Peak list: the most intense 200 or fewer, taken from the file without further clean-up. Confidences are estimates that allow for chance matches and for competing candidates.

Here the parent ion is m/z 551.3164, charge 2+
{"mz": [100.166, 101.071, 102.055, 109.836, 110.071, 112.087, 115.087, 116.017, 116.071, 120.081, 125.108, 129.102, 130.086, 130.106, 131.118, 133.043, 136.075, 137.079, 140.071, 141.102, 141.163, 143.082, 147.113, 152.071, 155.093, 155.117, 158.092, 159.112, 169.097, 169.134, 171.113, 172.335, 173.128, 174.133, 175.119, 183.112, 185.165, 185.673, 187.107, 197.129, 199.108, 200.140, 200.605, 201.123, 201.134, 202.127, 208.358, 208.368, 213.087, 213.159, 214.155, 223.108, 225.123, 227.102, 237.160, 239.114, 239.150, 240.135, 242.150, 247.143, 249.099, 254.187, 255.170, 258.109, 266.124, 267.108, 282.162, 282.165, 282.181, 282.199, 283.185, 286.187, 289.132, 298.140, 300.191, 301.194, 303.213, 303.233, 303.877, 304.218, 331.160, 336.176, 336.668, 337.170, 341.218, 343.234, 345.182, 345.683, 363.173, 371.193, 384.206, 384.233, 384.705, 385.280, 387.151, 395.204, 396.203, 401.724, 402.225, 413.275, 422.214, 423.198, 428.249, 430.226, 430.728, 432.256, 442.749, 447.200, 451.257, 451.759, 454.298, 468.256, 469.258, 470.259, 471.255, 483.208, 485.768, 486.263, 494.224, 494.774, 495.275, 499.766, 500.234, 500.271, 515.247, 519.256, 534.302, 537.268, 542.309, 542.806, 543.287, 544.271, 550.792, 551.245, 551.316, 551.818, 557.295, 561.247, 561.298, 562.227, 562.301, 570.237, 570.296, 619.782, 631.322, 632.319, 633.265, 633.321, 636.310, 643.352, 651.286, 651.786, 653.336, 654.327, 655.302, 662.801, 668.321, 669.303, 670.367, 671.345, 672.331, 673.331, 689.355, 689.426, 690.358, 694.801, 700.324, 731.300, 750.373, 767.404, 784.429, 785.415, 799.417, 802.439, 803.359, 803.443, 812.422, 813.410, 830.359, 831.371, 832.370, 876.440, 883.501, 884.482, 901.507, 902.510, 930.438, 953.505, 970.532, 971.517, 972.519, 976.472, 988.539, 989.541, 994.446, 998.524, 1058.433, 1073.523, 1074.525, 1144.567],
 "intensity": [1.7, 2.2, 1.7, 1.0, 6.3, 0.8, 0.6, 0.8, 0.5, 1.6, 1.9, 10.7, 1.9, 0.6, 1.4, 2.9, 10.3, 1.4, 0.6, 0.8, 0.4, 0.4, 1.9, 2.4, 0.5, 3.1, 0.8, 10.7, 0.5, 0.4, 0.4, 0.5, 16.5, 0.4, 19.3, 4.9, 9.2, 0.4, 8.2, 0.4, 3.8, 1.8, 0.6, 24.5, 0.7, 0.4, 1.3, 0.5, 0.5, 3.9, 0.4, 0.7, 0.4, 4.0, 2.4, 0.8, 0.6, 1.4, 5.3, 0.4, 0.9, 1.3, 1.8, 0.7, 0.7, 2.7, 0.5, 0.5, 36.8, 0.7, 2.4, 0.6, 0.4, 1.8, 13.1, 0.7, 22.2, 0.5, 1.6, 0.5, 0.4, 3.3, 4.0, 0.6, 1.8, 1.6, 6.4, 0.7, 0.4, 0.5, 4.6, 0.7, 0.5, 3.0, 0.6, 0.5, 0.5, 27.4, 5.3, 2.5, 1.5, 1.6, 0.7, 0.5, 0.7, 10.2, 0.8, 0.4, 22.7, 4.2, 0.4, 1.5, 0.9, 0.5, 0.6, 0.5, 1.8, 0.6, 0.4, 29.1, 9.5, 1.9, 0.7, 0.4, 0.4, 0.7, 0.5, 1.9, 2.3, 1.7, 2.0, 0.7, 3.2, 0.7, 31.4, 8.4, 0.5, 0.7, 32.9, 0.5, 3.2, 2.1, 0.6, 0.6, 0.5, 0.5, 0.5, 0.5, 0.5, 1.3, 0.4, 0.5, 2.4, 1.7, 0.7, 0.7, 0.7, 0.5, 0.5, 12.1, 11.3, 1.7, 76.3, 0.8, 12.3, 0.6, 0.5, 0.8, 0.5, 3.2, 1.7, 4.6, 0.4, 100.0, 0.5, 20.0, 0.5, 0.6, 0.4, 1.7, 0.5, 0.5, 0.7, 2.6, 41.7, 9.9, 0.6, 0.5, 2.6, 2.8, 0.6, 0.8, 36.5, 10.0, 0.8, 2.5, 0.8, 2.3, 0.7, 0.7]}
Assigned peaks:
ion	m/z
y1 +R	175.119
y2 +K	303.213
y3 +E	432.256
y4 +E	561.298
y5 +Q	689.355
y5++	345.182
y6 +L	802.439
y6++	401.724
y7 +V	901.507
y7++	451.257
y8 +S	988.539
y8++	494.774
b2 +IS	201.123
b3 +V	300.191
b4 +L	413.275
b7 +QEE	799.417
y1-NH3	158.092
y2-NH3	286.187
y4-H2O	543.287
y4-NH3	544.271
y5-H2O	671.345
y5-NH3	672.331
y5-H2O++	336.176
y5-NH3++	336.668
y6-H2O	784.429
y6-NH3	785.415
y7-H2O	883.501
y7-NH3	884.482
y7-NH3++	442.749
y8-H2O	970.532
y8-NH3	971.517
y8-H2O++	485.768
y8-NH3++	486.263
b2-H2O	183.112
b3-H2O	282.181
a2	173.128
a4	385.280
parent-H2O++	542.309
parent++	551.316
int(SV-CO)	159.112
int(SV-H2O)	169.097
int(VL-CO)	185.165
int(SV)	187.107
int(VL)	213.159
int(LQ-CO)	214.155
int(LQ)	242.150
int(QE)	258.109
int(VLQ)	341.218
int(LQE)	371.193
int(QEE)	387.151
int(SVLQ)	428.249
int(VLQE)	470.259
int(LQEE)	500.234
int(QEEK)	515.247
Q immonium	101.071
E immonium	102.055
R-NH3 immonium	112.087
a2 13C	174.133
b2 13C	202.127
b3-H2O 13C	283.185
b3 13C	301.194
y2 13C	304.218
y5-NH3++ 13C	337.170
y5++ 13C	345.683
y6++ 13C	402.225
y7++ 13C	451.759
y8++ 13C	495.275
parent-H2O++ 13C	542.806
parent++ 13C	551.818
y4 13C	562.301
y5-NH3 13C	673.331
y5 13C	690.358
y6 13C	803.443
y7 13C	902.510
y8-NH3 13C	972.519
y8 13C	989.541
Peptide matches:
* ISVLQEEKR	moderate
* LSVLQEEKR	very weak
Measured neutral mass: 1100.618 Da

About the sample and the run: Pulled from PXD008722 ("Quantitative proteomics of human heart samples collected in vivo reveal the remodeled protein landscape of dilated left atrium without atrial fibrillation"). Taxonomy: Homo sapiens. Sample conditions: material: right atrium biopsy; clinical group: mitral valve regurgitation; fraction: 3. Digestion enzyme: trypsin. Spectra were recorded on Q Exactive using HCD fragmentation.